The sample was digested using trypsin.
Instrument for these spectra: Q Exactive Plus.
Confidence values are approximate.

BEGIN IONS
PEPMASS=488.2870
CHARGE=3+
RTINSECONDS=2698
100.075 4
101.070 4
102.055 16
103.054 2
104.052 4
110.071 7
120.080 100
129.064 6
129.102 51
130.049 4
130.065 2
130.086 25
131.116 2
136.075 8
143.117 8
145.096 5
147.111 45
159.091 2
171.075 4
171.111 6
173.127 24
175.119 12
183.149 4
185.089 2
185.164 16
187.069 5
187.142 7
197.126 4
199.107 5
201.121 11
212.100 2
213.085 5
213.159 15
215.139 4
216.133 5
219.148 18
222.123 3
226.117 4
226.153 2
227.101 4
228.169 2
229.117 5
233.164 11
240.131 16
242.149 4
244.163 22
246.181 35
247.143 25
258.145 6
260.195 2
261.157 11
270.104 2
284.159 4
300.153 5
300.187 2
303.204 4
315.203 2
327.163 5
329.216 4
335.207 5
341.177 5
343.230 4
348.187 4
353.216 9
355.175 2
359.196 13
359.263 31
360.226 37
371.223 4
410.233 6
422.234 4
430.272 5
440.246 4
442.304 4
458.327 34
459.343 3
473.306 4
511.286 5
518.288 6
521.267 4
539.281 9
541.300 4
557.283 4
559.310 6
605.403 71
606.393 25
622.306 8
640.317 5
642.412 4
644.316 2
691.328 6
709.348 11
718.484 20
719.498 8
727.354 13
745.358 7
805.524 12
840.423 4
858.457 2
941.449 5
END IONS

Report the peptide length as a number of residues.
Residue count: 13.

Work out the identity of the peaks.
{"147.111": "y1 +K", "246.181": "y2 +V", "359.263": "y3 +L", "458.327": "y4 +V", "605.403": "y5 +F", "303.204": "y5(2+)", "718.484": "y6 +L", "805.524": "y7 +S", "258.145": "b2 +EK", "371.223": "b3 +L", "557.283": "b5 +GE", "858.457": "b8 +TSL", "129.102": "y1-H2O", "130.086": "y1-NH3", "228.169": "y2-H2O", "240.131": "b2-H2O", "353.216": "b3-H2O", "410.233": "b4-H2O", "539.281": "b5-H2O", "727.354": "b7-H2O", "102.055": "a1", "343.230": "a3", "143.117": "int. LG-CO", "171.111": "int. LG", "185.164": "int. VL-CO", "213.159": "int. VL", "219.148": "int. FV-CO", "233.164": "int. LF-CO", "247.143": "int. FV", "261.157": "int. LF", "300.153": "int. LGE", "360.226": "int. LFV", "120.080": "imm F"}

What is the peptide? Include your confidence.
EKLGETSLFVLVK - 99%

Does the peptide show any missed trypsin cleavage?
The peptide has 1, after K2.